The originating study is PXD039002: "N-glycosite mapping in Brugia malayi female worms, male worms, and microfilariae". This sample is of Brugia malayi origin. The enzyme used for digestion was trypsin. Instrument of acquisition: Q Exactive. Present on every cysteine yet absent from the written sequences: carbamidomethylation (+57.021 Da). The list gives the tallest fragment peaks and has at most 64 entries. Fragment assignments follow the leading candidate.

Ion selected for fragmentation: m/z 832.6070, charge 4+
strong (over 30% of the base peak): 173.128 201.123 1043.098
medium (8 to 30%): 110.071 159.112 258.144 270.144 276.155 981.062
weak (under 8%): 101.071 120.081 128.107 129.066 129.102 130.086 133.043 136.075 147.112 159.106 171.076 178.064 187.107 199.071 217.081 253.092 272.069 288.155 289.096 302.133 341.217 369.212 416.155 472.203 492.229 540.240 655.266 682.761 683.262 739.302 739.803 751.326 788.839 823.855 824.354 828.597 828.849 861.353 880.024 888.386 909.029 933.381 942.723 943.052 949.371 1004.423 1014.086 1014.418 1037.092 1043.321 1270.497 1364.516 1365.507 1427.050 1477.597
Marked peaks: y(1)+ +K at 147.112, y(2)+ +E at 276.155, y(4)+ +TD at 492.229, y(6)+ +CV at 751.326, y(7)+ +H at 888.386, y(11)+ at 1364.516, y(11)++ at 682.761, y(12)+ +L at 1477.597, y(12)++ at 739.302, y(13)++ +V at 788.839, y(21)+++ at 880.024, y(22)+++ +S at 909.029, y(23)+++ +T at 942.723, y(24)+++ +D at 981.062, y(25)+++ +V at 1014.086, y(26)+++ +S at 1043.098, b(2)+ +SI at 201.123, b(3)+ +S at 288.155, y(1)-H2O+ at 129.102, y(1)-NH3+ at 130.086, y(2)-H2O+ at 258.144, b(3)-H2O+ at 270.144, b(4)-H2O+ at 369.212, a(2)+ at 173.128, SV-CO internal at 159.112, SV internal at 187.107, DT-H2O internal at 199.071, DT internal at 217.081, DH internal at 253.092, QC internal at 289.096, SVD internal at 302.133, QVL internal at 341.217, DHY internal at 416.155, immonium Q at 101.071, immonium H at 110.071, immonium C(cam) at 133.043, immonium Y at 136.075, y(11)++ M+1 at 683.262, y(12)++ M+1 at 739.803, y(23)+++ M+1 at 943.052, y(25)+++ M+1 at 1014.418
Best candidate: SISVDTSVDHYMQCQVLSNCDHCVTDEK
Assignment confidence: 99%
Mods: only the fixed ones
Formula: C134H211N39O52S4
Calculated monoisotopic mass: 3326.3948 Da
Explained intensity: 85%
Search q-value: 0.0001
Neutral mass: 3326.399 Da
Residues whose order the peaks leave open: S1-I2, V8-Q15, S18-D21, C23-V24, T25-D26